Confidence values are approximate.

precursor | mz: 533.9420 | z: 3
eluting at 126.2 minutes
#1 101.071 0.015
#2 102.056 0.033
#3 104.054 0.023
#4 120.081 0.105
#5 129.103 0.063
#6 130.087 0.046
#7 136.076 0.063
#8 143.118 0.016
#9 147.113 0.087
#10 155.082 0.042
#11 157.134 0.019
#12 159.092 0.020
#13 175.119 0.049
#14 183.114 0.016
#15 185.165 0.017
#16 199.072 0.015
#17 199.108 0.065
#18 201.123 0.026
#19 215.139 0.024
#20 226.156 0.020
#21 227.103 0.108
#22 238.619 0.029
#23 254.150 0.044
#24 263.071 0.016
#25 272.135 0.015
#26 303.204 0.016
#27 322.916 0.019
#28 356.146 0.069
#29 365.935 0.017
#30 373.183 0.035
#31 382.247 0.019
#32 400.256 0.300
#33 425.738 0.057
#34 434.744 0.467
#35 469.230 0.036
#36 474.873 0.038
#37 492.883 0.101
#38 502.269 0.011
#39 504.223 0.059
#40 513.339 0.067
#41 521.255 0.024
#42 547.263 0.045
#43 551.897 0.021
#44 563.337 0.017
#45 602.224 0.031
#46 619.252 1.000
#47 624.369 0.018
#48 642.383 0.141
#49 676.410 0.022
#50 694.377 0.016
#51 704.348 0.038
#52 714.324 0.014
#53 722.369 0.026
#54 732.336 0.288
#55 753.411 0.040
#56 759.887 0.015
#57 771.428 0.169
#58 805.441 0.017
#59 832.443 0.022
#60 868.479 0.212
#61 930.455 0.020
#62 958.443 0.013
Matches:
* RDTMDLPEELPGVK: almost certain
Monoisotopic mass: 1598.7974 Da
Precursor error: +4.2 ppm
Cleavages seen: 11 of 13
From protein: Methylmalonyl-CoA mutase, mitochondrial (MMUT, P22033)
Position in protein: 76-89
Neutral mass: 1598.804 Da
Residues whose order the peaks leave open: R1-D2, G12-V13
Ion assignments:
- Imm-E, 102.056
- Imm-M, 104.054
- y1-H2O, 129.103
- y1-NH3, 130.087
- y1, 147.113
- int PG, 155.082
- int PE-CO, 199.108
- int PE, 227.103
- int PGV, 254.150
- b2, 272.135
- y3, 303.204
- int PEE, 356.146
- b3, 373.183
- y4-H2O, 382.247
- y4, 400.256
- y8-H2O^2+, 425.738
- y8^2+, 434.744
- int LPEE, 469.230
- b4, 504.223
- y5, 513.339
- b5-NH3, 602.224
- b5, 619.252
- y6-H2O, 624.369
- y6, 642.383
- b6-H2O, 714.324
- b6, 732.336
- y7-H2O, 753.411
- y7, 771.428
- y8, 868.479

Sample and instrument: Material from Homo sapiens was analysed. Recorded for this sample: material: colorectal tissue, microdissected cells (FFPE); clinical group: adenoma. Proteins were subjected to digestion with trypsin. Spectra were acquired by HCD fragmentation.